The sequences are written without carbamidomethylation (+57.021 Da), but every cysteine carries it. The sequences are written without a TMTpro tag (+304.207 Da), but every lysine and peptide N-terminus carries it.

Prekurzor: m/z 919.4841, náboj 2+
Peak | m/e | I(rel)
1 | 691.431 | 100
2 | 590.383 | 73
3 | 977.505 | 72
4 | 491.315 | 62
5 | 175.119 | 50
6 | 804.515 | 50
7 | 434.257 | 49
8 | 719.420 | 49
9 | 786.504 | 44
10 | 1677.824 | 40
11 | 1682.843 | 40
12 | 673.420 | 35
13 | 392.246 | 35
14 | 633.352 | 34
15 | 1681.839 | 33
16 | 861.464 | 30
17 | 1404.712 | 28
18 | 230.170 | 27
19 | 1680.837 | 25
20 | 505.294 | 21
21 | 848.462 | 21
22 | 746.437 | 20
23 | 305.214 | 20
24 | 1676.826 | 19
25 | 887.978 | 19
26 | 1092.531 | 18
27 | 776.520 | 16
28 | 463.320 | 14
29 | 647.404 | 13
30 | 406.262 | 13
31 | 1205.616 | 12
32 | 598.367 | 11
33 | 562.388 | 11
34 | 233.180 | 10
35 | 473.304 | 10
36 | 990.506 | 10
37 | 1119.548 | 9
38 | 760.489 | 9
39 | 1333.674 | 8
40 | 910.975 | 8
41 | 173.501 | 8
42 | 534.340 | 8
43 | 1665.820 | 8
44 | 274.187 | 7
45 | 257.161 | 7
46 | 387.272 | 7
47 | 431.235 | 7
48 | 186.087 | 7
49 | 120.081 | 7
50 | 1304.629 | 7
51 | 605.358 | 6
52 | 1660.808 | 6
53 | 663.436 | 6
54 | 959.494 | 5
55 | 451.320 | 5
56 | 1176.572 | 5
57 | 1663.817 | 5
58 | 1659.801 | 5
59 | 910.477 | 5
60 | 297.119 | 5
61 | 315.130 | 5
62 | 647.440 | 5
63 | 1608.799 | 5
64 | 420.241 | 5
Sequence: EAQLDEEGQFLVR (prob. 0.99)
Modified residues: only the fixed ones
Elemental formula: C74[13C]7H129N19[15N]2O27
Precursor error: -0.3 ppm
Intensity explained: 42%
Cleavages seen: 12 of 12
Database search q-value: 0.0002
Order not shown by the fragments: none
Interpreted peaks: 120.081 -> immonium F, 175.119 -> y1, 257.161 -> y2-17, 274.187 -> y2, 297.119 -> internal-EGQ-18, 305.214 -> tag ion, 315.130 -> internal-EGQ, 387.272 -> y3, 406.262 -> a1, 434.257 -> b1, 505.294 -> b2, 534.340 -> y4, 605.358 -> a3, 633.352 -> b3, 719.420 -> y6, 746.437 -> b4, 848.462 -> y7, 861.464 -> b5, 910.477 -> precursor-18^2, 910.975 -> precursor-17^2, 959.494 -> y8-18, 977.505 -> y8, 990.506 -> b6, 1092.531 -> y9, 1119.548 -> b7, 1176.572 -> b8, 1205.616 -> y10, 1304.629 -> b9, 1333.674 -> y11, 1404.712 -> y12

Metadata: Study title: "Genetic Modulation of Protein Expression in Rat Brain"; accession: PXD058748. Organism: Rattus norvegicus. Conditions of this sample: material: whole brain. The digestion used trypsin. How were the spectra acquired? On Orbitrap Fusion, using HCD.